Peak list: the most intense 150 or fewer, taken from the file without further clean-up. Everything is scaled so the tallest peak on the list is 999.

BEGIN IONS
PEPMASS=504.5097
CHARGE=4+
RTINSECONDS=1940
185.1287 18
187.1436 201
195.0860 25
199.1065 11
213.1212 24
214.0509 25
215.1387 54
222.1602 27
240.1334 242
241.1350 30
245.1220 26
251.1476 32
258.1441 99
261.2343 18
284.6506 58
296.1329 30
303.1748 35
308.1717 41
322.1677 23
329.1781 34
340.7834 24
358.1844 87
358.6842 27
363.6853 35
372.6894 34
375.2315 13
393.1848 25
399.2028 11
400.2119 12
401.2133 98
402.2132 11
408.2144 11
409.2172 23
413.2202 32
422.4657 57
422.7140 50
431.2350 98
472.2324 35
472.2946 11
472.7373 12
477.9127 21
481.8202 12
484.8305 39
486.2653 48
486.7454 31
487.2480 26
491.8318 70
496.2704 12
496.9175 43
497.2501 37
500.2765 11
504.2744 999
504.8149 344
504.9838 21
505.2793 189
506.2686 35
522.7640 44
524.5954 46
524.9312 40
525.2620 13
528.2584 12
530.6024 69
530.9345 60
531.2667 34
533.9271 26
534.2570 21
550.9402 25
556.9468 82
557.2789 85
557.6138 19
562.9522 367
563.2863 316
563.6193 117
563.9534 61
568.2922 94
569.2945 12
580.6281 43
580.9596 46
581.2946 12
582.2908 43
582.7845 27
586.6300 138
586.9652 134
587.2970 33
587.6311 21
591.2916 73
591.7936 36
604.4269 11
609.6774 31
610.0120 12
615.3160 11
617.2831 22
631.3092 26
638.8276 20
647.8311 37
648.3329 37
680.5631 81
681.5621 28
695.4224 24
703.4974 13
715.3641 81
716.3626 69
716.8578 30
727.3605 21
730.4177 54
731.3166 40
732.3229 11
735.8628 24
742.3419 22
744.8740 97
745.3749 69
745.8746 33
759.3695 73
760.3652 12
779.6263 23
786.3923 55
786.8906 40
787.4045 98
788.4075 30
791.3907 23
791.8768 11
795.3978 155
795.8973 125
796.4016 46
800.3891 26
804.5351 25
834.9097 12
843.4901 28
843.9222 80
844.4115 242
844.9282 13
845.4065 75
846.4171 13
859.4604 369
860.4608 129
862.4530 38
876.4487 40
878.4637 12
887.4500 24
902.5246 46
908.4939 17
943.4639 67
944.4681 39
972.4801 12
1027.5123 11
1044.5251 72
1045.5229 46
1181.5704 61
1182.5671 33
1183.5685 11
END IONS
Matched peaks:
| m/z | ion |
|---|---|
| 303.1748 | y2 |
| 431.2350 | y3 |
| 568.2922 | y4 |
| 284.6506 | y4 2+ |
| 715.3641 | y5 |
| 358.1844 | y5 2+ |
| 844.4115 | y6 |
| 943.4639 | y7 |
| 472.2324 | y7 2+ |
| 1044.5251 | y8 |
| 522.7640 | y8 2+ |
| 1181.5704 | y9 |
| 591.2916 | y9 2+ |
| 647.8311 | y10 2+ |
| 477.9127 | y11 3+ |
| 744.8740 | y12 2+ |
| 496.9175 | y12 3+ |
| 795.3978 | y13 2+ |
| 530.6024 | y13 3+ |
| 843.9222 | y14 2+ |
| 562.9522 | y14 3+ |
| 422.4657 | y14 4+ |
| 586.6300 | y15 3+ |
| 258.1441 | b2 |
| 329.1781 | b3 |
| 582.2908 | y9-H2O 2+ |
| 582.7845 | y9-NH3 2+ |
| 638.8276 | y10-H2O 2+ |
| 735.8628 | y12-H2O 2+ |
| 786.3923 | y13-H2O 2+ |
| 834.9097 | y14-H2O 2+ |
| 240.1334 | b2-H2O |
| 185.1287 | internal-IA |
| 195.0860 | internal-GH |
| 199.1065 | internal-PT |
| 251.1476 | internal-HL |
| 296.1329 | internal-TGH |
| 308.1717 | internal-GHL |
| 393.1848 | internal-PTGH |
| 409.2172 | internal-TGHL |
| 506.2686 | internal-PTGHL |
| 241.1350 | b2-H2O 13C |
| 358.6842 | y5 2+ 13C |
| 422.7140 | y14 4+ 13C |
| 472.7373 | y7 2+ 13C |
| 497.2501 | y12 3+ 13C |
| 530.9345 | y13 3+ 13C |
| 531.2667 | y13 3+ 13C2 |
| 563.2863 | y14 3+ 13C |
| 563.6193 | y14 3+ 13C2 |
| 563.9534 | y14 3+ 13C3 |
| 569.2945 | y4 13C |
| 586.9652 | y15 3+ 13C |
| 587.2970 | y15 3+ 13C2 |
| 587.6311 | y15 3+ 13C3 |
| 591.7936 | y9 2+ 13C |
| 648.3329 | y10 2+ 13C |
| 716.3626 | y5 13C |
| 745.3749 | y12 2+ 13C |
| 745.8746 | y12 2+ 13C2 |
| 786.8906 | y13-H2O 2+ 13C |
| 795.8973 | y13 2+ 13C |
| 796.4016 | y13 2+ 13C2 |
| 944.4681 | y7 13C |
| 1045.5229 | y8 13C |
| 1182.5671 | y9 13C |
| 1183.5685 | y9 13C2 |
Candidate sequences:
* (carb)-TIAPTGHLHTVEFHQQR	99%
Modified residues: carbamylation on the N-terminus | Molecular formula: C88H135N29O26 | Monoisotopic mass: 2014.0133 Da | Mass error: -1.8 ppm | Share of listed intensity explained: 49% | Cleavages seen: 14 of 16 | Source protein: tRNA (adenine(58)-N(1))-methyltransferase catalytic subunit TRMT61A (TRMT61A, Q96FX7) | Position in protein: 124-140 | Order not shown by the fragments: T1-I2, Q16-R17

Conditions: This one is from Homo sapiens. Conditions of this sample: strain: BT-474; material: cultured breast cancer cells; extract: full proteome, hydrophilic strong anion exchange fractionation; fraction: 5. Protein cleavage by trypsin. For these spectra the fragmentation method was HCD.